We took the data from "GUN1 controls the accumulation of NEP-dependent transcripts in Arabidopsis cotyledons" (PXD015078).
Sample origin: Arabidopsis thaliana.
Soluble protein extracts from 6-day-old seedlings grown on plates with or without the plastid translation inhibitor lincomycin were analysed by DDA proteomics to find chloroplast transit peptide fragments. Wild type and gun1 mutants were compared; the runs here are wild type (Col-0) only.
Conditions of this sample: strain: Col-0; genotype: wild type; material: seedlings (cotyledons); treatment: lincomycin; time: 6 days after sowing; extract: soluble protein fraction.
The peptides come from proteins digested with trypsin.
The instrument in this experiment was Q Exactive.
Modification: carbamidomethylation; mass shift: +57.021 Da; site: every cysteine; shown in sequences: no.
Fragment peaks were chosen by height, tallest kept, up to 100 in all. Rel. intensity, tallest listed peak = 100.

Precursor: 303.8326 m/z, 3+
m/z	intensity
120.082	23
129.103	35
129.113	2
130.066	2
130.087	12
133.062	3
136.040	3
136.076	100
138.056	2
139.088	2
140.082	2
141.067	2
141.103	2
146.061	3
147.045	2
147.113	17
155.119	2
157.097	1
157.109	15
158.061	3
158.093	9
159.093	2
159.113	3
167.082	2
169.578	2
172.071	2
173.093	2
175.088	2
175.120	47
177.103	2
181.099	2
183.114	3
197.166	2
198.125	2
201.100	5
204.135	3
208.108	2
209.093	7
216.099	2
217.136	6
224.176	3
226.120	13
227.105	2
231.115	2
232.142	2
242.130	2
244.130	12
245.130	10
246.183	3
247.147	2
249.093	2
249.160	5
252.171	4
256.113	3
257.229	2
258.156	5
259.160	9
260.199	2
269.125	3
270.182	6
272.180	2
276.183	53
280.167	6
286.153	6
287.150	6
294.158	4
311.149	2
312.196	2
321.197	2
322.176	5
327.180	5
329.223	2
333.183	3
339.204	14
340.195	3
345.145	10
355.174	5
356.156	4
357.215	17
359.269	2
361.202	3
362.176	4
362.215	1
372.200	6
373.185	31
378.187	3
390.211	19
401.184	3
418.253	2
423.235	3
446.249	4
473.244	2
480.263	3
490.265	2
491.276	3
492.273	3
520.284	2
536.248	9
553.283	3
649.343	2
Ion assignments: 129.113 is imm(R), 136.076 is imm(Y), 157.109 is y1-H2O, 158.093 is y1-NH3, 175.120 is y1, 216.099 is internal NT, 226.120 is b2-H2O, 227.105 is b2-NH3, 244.130 is b2, 258.156 is y2-H2O, 329.223 is a3, 339.204 is b3-H2O, 357.215 is b3, 372.200 is y3-H2O, 373.185 is y3-NH3, 390.211 is y3, 520.284 is b4, 536.248 is y4-NH3, 553.283 is y4
Best hit: DKLYNTR
Match confidence: more likely than not
Neutral mass: 908.476 Da